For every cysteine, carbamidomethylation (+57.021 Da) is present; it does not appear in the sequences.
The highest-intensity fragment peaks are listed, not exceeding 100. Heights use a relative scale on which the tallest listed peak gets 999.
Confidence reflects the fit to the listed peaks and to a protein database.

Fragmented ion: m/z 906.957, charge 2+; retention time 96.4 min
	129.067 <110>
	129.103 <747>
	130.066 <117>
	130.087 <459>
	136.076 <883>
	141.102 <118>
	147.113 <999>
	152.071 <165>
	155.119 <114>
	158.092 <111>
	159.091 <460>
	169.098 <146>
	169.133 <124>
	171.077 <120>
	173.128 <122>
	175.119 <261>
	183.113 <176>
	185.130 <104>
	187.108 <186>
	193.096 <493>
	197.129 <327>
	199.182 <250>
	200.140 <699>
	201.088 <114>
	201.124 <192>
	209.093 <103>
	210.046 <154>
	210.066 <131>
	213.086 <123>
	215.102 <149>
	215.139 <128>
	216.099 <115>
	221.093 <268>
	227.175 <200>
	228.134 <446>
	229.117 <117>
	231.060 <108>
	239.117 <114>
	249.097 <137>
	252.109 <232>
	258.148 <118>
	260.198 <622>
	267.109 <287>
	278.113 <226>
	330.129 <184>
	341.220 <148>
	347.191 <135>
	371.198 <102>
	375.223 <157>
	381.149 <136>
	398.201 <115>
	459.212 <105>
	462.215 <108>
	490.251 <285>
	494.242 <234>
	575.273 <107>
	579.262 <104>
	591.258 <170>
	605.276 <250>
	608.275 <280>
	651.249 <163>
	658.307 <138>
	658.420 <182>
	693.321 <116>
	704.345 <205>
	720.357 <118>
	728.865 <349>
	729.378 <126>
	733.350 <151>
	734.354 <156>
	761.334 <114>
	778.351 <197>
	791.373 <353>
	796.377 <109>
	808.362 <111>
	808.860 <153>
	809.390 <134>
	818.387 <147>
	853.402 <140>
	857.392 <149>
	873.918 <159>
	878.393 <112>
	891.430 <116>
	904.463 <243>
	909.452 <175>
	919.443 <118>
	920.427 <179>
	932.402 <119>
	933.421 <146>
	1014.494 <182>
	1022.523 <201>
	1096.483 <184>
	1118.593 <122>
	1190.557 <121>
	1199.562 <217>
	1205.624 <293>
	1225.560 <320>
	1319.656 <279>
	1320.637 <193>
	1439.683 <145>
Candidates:
  NIEHNSTLLSVDDDLK (confidence 99%)
PTMs: none
Calculated monoisotopic mass: 1811.8901 Da
Cleavages seen: 13 of 15
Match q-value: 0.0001
Protein match: Pre-mRNA-splicing factor 18 (prp-18, O45431)
Protein positions: 174-189
Observed mass: 1811.899 Da
Order not fixed by the main ion series: N1-I2, T7-L8
Fragment ions:
147.113: y1
260.198: y2
375.223: y3
490.251: y4
605.276: y5
704.345: y6
791.373: y7
904.463: y8
1118.593: y10
1205.624: y11
1319.656: y12
728.865: y13²⁺
228.134: b2
494.242: b4
608.275: b5
909.452: b8
1022.523: b9
129.103: y1-H2O
130.087: y1-NH3
1439.683: y13-NH3
720.357: y13-NH3²⁺
591.258: b5-NH3
778.351: b7-H2O
891.430: b8-H2O
200.140: a2
330.129: internal VDD
381.149: internal EHN

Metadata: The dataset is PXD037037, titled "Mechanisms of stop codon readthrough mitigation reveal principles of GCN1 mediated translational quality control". Species in the dataset: Caenorhabditis elegans and Homo sapiens. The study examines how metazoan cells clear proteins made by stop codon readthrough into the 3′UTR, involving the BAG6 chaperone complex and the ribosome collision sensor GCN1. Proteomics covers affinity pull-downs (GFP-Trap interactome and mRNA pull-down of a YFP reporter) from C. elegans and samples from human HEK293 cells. The proteins underwent trypsin digestion. Mass spectrometer: Q Exactive HF. Fragmentation method: HCD.